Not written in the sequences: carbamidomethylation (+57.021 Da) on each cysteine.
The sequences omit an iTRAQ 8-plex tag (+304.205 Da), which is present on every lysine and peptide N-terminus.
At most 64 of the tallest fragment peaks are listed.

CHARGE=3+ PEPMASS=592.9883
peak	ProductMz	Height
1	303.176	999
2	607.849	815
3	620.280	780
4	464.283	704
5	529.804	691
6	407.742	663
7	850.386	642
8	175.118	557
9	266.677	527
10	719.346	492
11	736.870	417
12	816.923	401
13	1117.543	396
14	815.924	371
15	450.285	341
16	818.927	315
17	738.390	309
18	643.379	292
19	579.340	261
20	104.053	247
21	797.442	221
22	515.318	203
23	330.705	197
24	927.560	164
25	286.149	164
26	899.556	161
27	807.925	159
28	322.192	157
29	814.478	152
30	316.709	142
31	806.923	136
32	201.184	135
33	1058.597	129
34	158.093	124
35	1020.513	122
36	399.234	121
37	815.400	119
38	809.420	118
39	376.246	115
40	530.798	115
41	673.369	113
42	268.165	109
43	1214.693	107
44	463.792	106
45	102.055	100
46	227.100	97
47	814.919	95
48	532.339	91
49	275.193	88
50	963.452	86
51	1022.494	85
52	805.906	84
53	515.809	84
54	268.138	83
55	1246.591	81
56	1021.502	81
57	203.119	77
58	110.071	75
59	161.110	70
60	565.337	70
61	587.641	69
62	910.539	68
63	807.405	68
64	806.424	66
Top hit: ARQPGIMVGMEQR (99%)
Modifications: only the fixed ones | Chemical formula: C67[13C]7H129N24[15N]O21S2 | Precursor error: -0.6 ppm | Explained intensity: 66% | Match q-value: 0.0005 | Observed mass: 1775.943 Da | Order not fixed by the main ion series: P4-G5
Annotated peaks: 303.176 [y2] | 607.849 [b9^2] | 620.280 [y5] | 464.283 [b6^2] | 529.804 [b7^2] | 407.742 [b5^2] | 850.386 [y7] | 175.118 [y1] | 266.677 [b2^2] | 719.346 [y6] | 1117.543 [y10] | 643.379 [b3-17] | 579.340 [b8^2] | 104.053 [immonium M] | 515.318 [b2-17] | 330.705 [b3^2] | 927.560 [b6] | 286.149 [y2-17] | 322.192 [b3-17^2] | 814.478 [b5] | 1058.597 [b7] | 158.093 [y1-17] | 399.234 [b5-17^2] | 376.246 [b1] | 673.369 [b10^2] | 268.165 [internal PGI] | 1214.693 [b9] | 102.055 [immonium E] | 910.539 [b6-17]

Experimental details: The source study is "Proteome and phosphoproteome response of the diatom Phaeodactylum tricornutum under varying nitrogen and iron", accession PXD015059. The sample originates from Phaeodactylum tricornutum. The sample: material: cells. Peptides were produced with trypsin as the protease. The measurements were made on LTQ Orbitrap Velos.